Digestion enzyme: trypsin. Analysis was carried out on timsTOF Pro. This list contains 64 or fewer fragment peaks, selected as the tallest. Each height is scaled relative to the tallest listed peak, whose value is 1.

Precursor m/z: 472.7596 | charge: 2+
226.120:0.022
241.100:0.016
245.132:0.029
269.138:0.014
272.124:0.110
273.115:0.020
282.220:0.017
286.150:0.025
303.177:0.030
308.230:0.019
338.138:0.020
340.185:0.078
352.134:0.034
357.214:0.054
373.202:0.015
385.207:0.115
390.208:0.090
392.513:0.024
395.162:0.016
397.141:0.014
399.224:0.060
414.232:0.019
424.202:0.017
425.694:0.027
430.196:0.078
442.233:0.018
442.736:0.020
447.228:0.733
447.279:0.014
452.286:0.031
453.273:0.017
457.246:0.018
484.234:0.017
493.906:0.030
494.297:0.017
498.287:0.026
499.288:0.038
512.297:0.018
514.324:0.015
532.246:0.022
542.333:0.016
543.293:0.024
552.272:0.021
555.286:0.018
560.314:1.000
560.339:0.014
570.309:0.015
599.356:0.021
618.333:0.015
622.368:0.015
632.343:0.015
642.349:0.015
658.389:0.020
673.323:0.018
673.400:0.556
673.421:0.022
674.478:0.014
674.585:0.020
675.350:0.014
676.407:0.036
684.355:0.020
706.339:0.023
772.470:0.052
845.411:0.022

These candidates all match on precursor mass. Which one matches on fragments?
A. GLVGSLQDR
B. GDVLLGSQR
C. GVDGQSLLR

Chosen: B (GDVLLGSQR). Per candidate, the matched b and y ions number 2 for A, 10 for B and 2 for C.

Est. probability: 99%
Peak identities: 560.314 = y5; 447.228 = y4; 673.400 = y6; 385.207 = b4; 272.124 = b3; 390.208 = y3; 357.214 = a4; 772.470 = y7; 303.177 = y2; 498.287 = b5; 286.150 = y2-NH3; 543.293 = y5-NH3; 642.349 = b7